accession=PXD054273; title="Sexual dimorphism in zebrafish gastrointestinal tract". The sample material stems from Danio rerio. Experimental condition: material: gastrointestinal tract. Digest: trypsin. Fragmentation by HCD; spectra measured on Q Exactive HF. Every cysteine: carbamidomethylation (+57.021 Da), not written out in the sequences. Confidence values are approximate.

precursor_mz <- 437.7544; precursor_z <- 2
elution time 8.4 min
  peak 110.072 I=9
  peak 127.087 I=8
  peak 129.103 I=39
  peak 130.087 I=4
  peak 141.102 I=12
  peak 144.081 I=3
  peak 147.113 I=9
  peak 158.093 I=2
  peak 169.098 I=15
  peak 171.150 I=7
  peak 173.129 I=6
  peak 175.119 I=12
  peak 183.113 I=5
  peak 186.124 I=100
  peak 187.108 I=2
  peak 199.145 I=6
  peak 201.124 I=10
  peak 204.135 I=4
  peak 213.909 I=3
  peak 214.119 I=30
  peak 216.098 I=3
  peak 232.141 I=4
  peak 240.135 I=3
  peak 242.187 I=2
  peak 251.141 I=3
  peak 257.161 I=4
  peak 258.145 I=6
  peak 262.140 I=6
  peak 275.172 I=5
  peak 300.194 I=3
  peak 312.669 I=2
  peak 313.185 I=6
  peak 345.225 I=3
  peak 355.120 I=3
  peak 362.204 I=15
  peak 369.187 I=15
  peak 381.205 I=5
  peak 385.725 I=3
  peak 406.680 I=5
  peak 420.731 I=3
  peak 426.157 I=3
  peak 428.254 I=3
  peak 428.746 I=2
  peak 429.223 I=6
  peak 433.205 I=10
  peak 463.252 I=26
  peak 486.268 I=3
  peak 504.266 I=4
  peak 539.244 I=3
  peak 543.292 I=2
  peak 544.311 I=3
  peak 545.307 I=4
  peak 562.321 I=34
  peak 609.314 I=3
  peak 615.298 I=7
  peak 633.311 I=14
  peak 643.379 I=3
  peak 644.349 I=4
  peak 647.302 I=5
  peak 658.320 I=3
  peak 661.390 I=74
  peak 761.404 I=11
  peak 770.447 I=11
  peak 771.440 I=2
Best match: NVVVTSQK [confident, 99%]
Mods: none
Monoisotopic mass: 873.4920 Da
Intensity explained: 64%
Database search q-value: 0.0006
Source protein: Apolipoprotein Bb, tandem duplicate 1 isoform X1 (apobb.1, A0A8M2B7H0)
Residues: 3533-3540
Order not fixed by the main ion series: N1-V2
Interpreted peaks:
186.124 a2
661.390 y6
129.103 y1-18
562.321 y5
214.119 b2
463.252 y4
362.204 y3
201.124 internal VT
147.113 y1
171.150 internal VV-28
258.145 y2-17
173.129 internal VT-28
313.185 b3
199.145 internal VV
183.113 internal VT-18
275.172 y2
130.087 y1-17
257.161 y2-18
216.098 internal SQ
643.379 y6-18
300.194 internal VVT
544.311 y5-18
428.746 parent-18^2+